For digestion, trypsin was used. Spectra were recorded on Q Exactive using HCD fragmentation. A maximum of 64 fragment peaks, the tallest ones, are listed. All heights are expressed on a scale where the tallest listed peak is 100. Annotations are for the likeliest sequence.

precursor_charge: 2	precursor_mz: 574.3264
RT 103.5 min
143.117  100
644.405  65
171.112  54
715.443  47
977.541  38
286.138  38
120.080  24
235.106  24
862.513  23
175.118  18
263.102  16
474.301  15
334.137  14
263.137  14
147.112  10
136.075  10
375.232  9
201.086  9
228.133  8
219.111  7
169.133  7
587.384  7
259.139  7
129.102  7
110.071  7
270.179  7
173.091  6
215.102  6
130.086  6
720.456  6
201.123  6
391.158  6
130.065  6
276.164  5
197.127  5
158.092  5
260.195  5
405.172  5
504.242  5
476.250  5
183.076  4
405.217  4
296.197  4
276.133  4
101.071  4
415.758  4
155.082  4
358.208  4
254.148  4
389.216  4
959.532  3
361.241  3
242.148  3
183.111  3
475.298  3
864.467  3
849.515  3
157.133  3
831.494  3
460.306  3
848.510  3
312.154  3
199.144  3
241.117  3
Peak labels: [(175.12, "y1"), (276.16, "y2"), (375.23, "y3"), (474.30, "y4"), (587.38, "y5"), (644.41, "y6"), (715.44, "y7"), (862.51, "y8"), (977.54, "y9"), (171.11, "b2"), (286.14, "b3"), (504.24, "b5"), (158.09, "y1-NH3"), (259.14, "y2-NH3"), (358.21, "y3-NH3"), (959.53, "y9-H2O"), (143.12, "a2"), (476.25, "a5"), (183.11, "internal-VT-H2O"), (199.14, "internal-VV"), (201.12, "internal-VT"), (215.10, "internal-VD"), (219.11, "internal-FA"), (235.11, "internal-DF-CO"), (242.15, "internal-AGL"), (263.10, "internal-DF"), (270.18, "internal-GLV"), (276.13, "internal-FAG"), (334.14, "internal-DFA"), (389.22, "internal-FAGL"), (391.16, "internal-DFAG"), (120.08, "imm F")]
Candidate: AVDFAGLVVTR 99%
PTMs: none | Formula: C52H86N14O15 | Calculated mass: 1146.6397 Da | Error: -1.3 ppm | Explained intensity: 77% | Bonds covered: 9 of 10 | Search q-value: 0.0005 | Order not fixed by the main ion series: A1-V2